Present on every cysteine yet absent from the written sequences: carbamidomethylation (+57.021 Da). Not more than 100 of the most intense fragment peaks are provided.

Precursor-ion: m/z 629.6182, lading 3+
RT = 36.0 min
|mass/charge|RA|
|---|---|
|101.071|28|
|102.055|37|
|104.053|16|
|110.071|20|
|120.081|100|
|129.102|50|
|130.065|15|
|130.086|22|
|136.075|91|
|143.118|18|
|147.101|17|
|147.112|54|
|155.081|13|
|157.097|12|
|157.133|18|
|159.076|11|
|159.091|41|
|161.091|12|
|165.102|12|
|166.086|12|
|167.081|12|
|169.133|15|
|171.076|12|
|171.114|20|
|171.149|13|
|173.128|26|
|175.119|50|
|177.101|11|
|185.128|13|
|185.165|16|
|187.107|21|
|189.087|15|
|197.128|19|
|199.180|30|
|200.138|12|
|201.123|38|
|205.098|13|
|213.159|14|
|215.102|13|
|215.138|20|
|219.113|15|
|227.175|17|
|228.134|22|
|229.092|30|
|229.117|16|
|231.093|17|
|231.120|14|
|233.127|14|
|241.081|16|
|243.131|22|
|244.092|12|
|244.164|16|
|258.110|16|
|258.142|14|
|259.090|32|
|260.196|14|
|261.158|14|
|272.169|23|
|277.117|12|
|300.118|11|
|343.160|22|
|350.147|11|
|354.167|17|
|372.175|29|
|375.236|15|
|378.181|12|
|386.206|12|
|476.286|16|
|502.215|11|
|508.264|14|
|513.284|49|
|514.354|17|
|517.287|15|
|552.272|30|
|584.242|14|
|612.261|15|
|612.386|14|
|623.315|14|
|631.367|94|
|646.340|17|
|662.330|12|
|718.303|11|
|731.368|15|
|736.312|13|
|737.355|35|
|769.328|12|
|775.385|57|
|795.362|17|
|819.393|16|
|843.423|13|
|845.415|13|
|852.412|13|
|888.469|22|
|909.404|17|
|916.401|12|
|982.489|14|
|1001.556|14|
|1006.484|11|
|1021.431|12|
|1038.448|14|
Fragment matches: {"E immonium": 102.055, "M immonium": 104.053, "F immonium": 120.081, "a2": 161.091, "b2-18": 171.076, "y1": 175.119, "b2": 189.087, "b3-18": 300.118, "y3": 375.236, "y4": 476.286, "y5": 623.315, "b7-18": 718.303, "y7-64": 731.368, "b7": 736.312, "y7": 795.362, "y8": 909.404, "y9-17": 1021.431, "y9": 1038.448}
Putative peptide: TSEFEAAIENGDM[+15.9949]TSLR
ID confidence: confident
Error: -1.9 ppm; Explained intensity: 19%; Bond coverage: 9 of 16; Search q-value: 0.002; Measured neutral mass: 1885.833 Da; Order not fixed by the main ion series: T1-S2, E3-A7, G11-D12, S15-L16

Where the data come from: Material from Arabidopsis thaliana was analysed. Conditions of this sample: material: anthers; time: flower stage 12-15; genotype: QQS overexpression (35S:QQS-GFP); extract: anti-GFP immunoprecipitation. The digesting enzyme was trypsin. Spectra were recorded on LTQ using HCD fragmentation.